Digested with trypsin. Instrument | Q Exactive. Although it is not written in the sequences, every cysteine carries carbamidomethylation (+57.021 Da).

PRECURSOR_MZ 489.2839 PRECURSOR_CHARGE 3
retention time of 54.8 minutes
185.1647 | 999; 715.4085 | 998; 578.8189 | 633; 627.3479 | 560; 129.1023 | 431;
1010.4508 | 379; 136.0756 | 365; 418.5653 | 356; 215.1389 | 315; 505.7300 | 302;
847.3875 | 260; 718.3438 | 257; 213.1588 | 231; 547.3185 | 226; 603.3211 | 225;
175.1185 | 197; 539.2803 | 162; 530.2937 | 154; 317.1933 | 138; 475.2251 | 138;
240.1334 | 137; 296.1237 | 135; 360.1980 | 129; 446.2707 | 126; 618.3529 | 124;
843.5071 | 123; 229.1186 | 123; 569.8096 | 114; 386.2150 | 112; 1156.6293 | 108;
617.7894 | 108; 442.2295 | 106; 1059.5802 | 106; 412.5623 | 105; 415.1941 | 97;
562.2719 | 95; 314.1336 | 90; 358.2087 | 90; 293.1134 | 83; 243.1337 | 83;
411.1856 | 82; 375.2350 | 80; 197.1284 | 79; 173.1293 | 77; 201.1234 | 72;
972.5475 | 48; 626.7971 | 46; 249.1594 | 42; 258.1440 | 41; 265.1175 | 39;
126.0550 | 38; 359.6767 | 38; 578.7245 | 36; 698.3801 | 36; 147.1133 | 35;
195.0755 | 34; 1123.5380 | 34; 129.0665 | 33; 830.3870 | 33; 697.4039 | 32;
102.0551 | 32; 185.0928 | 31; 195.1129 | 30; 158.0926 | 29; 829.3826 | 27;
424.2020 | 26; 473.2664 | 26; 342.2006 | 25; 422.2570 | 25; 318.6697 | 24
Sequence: IVPPSEKPATASLR
ID confidence: high
Other possibilities: none
PTMs: none
Chemical formula: C65H112N18O20
Theoretical neutral mass: 1464.8300 Da
Explained intensity: 61%
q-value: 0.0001
Protein: SAP domain containing protein (SHCRBa_024_F14_R_340, A0A059Q0D7)
Protein positions: 525-538
Neutral mass: 1464.830 Da
Order not shown by the fragments: I1-V2, S12-L13
Marked peaks:
- 102.0551: Imm-E
- 158.0926: y1-NH3
- 173.1293: internal-SL-CO
- 175.1185: y1
- 185.0928: internal-PS
- 185.1647: a2
- 195.1129: internal-PP
- 197.1284: internal-VP
- 201.1234: internal-SL
- 213.1588: b2
- 240.1334: internal-EK-H2O
- 258.1440: internal-EK
- 296.1237: internal-PSE-H2O
- 314.1336: internal-PSE
- 358.2087: y7^2
- 375.2350: y3
- 386.2150: y11^3
- 411.1856: internal-PPSE
- 418.5653: y12^3
- 422.2570: y8^2
- 442.2295: internal-PSEK
- 446.2707: y4
- 530.2937: y10^2
- 539.2803: internal-PPSEK
- 547.3185: y5
- 569.8096: y11-H2O^2
- 578.8189: y11^2
- 618.3529: y6
- 627.3479: y12^2
- 697.4039: y7-H2O
- 698.3801: y7-NH3
- 715.4085: y7
- 843.5071: y8
- 972.5475: y9
- 1059.5802: y10
- 1156.6293: y11